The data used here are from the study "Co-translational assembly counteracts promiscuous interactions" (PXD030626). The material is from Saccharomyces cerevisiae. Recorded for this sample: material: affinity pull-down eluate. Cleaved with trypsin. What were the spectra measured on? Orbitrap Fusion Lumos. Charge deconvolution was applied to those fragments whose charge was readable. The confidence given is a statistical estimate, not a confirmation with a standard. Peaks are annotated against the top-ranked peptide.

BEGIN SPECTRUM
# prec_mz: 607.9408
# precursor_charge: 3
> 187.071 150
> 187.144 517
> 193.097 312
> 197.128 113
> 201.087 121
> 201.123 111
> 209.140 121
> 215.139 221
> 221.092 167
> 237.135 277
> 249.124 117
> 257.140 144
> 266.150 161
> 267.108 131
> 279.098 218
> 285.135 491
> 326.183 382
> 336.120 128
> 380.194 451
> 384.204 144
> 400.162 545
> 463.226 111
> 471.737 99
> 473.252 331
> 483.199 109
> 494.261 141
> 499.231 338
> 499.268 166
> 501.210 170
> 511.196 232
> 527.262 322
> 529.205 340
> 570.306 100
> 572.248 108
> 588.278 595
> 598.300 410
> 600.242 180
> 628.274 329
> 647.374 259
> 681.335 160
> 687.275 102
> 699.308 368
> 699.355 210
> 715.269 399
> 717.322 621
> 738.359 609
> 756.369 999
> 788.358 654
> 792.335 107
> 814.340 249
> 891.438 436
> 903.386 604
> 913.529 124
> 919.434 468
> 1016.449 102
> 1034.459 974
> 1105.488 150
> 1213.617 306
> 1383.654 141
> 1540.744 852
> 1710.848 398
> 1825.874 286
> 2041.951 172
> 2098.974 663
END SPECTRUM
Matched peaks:
- 326.18: y3 +HVA
- 473.25: y4 +F
- 588.28: y5 +D
- 717.32: y6 +E
- 788.36: y7 +A
- 903.39: y8 +D
- 380.19: b3 +LEH
- 527.26: b4 +F
- 598.30: b5 +A
- 756.37: b7 +TG
- 919.43: b8 +Y
- 1034.46: b9 +D
- 1105.49: b10 +A
- 699.31: y6-H2O
- 681.34: b6-H2O
- 738.36: b7-H2O
- 1016.45: b9-H2O
- 215.14: a2
- 499.27: a4
- 570.31: a5
- 891.44: a8
- 187.07: int. DA
- 193.10: int. GY-CO
- 201.09: int. AE
- 209.14: int. HV-CO
- 221.09: int. GY
- 237.14: int. HV
- 257.14: int. HF-CO
- 267.11: int. EH
- 279.10: int. YD
- 285.14: int. HF
- 336.12: int. GYD
- 384.20: int. FHV
- 400.16: int. DFH
- 499.23: int. DFHV
- 529.21: int. EDFH
Potential peptides:
1. LEHFATGYDAEDFHVA, probability 0.99
Modifications: none; Theoretical neutral mass: 1820.8006 Da; Precursor mass error: -0.0 ppm; Explained intensity: 65%; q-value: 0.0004; Neutral mass: 1820.801 Da